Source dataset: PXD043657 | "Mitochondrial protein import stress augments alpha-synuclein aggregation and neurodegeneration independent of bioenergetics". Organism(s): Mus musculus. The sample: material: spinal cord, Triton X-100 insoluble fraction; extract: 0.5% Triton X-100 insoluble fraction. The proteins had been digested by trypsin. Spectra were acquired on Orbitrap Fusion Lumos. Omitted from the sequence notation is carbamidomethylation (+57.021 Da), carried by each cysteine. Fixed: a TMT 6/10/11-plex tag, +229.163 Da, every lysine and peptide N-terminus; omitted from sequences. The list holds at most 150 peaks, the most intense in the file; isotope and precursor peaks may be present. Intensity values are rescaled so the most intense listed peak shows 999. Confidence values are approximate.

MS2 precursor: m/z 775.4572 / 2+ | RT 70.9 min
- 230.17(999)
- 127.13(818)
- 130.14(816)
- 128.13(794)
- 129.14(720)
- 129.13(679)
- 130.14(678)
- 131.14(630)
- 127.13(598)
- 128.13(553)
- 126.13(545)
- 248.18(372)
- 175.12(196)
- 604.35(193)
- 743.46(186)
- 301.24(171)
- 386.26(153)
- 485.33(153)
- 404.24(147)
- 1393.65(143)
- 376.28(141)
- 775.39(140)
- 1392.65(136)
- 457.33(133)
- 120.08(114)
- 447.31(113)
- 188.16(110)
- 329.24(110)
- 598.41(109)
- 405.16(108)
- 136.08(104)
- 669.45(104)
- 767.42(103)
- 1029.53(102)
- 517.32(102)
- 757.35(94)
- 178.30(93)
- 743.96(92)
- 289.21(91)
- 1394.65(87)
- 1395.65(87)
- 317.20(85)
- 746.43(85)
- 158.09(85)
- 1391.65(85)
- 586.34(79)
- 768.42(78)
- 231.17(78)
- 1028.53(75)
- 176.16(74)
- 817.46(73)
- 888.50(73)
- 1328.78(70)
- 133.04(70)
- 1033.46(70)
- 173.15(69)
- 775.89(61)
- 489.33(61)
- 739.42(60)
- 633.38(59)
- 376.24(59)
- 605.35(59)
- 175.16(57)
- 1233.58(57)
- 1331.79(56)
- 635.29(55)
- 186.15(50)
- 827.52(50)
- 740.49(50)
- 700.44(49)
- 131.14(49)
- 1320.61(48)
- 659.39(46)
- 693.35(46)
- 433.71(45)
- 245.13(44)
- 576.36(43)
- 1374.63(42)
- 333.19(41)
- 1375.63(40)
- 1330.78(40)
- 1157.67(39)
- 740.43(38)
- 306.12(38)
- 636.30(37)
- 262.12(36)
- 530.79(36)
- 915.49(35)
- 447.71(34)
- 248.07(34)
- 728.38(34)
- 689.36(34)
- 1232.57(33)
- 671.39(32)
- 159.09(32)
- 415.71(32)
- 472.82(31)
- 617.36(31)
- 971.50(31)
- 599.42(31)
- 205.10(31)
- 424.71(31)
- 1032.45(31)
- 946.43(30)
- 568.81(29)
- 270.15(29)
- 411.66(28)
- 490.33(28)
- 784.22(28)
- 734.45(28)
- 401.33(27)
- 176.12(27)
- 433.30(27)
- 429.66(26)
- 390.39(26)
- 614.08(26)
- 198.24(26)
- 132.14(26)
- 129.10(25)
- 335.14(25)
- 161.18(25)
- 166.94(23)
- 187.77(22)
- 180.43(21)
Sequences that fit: {"VGVLAASM[Oxidation]EAK": "99%"}
Molecular formula: C62[13C]8H122N14[15N]2O20S
Monoisotopic mass: 1548.8951 Da
Backbone bonds with an ion: 10 of 10
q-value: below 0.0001
Fragment matches:
230.17	cleaved tag
127.13	reporter ion
130.14	reporter ion
128.13	reporter ion
129.14	reporter ion
129.13	reporter ion
130.14	reporter ion
131.14	reporter ion
127.13	reporter ion
128.13	reporter ion
126.13	reporter ion
743.46	p-CH4SO^2+
301.24	a1
386.26	b2
485.33	b3
376.28	y1
457.33	a3
447.31	y2
329.24	b1
598.41	b4
669.45	b5
743.96	p-CH4SO^2+ M+1
746.43	y5-CH4SO
231.17	cleaved tag M+1
817.46	y6-CH4SO
888.50	y7-CH4SO
827.52	b7
740.49	b6
131.14	reporter ion
659.39	y4-CH4SO
576.36	y3
1157.67	y10-CH4SO
599.42	b4 M+1
132.14	reporter ion M+1
Another precursor seems to contribute: SSLSYFGGVCSR (2+, m/z 774.89): y1 175.12, b2 404.24, b3 517.32, b4 604.35, y6 635.29, b5 767.42, b7 971.50, b8 1028.53, y9 1032.45, y11 1232.57